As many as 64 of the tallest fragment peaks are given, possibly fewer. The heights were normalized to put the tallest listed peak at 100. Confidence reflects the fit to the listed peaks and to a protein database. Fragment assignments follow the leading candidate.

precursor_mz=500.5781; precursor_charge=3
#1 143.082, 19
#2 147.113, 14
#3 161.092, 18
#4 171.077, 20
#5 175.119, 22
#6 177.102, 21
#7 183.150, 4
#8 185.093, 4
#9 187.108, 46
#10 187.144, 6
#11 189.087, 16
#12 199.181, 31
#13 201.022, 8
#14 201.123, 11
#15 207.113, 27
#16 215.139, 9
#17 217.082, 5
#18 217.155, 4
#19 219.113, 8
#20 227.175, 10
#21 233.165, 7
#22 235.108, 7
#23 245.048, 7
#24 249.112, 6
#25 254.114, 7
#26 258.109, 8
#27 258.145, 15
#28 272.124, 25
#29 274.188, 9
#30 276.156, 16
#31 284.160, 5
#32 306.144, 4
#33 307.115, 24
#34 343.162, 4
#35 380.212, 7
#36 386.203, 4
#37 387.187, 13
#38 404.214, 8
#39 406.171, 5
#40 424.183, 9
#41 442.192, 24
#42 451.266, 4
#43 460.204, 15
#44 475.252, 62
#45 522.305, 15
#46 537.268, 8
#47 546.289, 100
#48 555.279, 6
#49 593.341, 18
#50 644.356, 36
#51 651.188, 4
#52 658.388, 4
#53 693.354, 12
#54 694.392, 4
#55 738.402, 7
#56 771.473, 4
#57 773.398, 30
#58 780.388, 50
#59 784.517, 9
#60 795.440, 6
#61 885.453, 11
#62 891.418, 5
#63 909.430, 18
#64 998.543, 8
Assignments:
| m/z | ion |
|---|---|
| 147.113 | y1 |
| 276.156 | y2 |
| 404.214 | y3 |
| 475.252 | y4 |
| 546.289 | y5 |
| 693.354 | y6 |
| 780.388 | y7 |
| 909.430 | y8 |
| 189.087 | b2 |
| 258.145 | y2-18 |
| 386.203 | y3-18 |
| 387.187 | y3-17 |
| 891.418 | y8-18 |
| 171.077 | b2-18 |
| 272.124 | b3-18 |
| 460.204 | b5-18 |
| 161.092 | a2 |
| 143.082 | int AA |
| 187.144 | int TI-28 |
| 207.113 | int SF-28 |
| 215.139 | int TI |
| 217.082 | int ES |
| 219.113 | int FA |
| 235.108 | int SF |
| 258.109 | int QE |
| 306.144 | int SFA |
Hits:
- STTSTIESFAAQEK (very strong, 99%)
Elemental formula: C63H102N16O26 | Mass error: -1.8 ppm | Cleavages seen: 9 of 13 | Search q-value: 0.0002 | From protein: Luc7-like protein 3 (Luc7l3, Q5SUF2) | Species: Mus musculus | Precursor neutral mass: 1498.712 Da | Residues the ladder does not order: S1-T2, T3-I6

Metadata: organism=Mus musculus. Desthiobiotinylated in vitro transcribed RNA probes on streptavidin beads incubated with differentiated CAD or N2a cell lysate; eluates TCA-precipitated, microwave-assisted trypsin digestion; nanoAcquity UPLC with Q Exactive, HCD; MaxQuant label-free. Sample conditions: material: RNA pull-down eluate from differentiated neuronal cell lysate; extract: desthiobiotinylated RNA affinity purification. Digest: trypsin. Mass spectrometer: Q Exactive HF. Note that fragments of known charge are reported as if singly charged.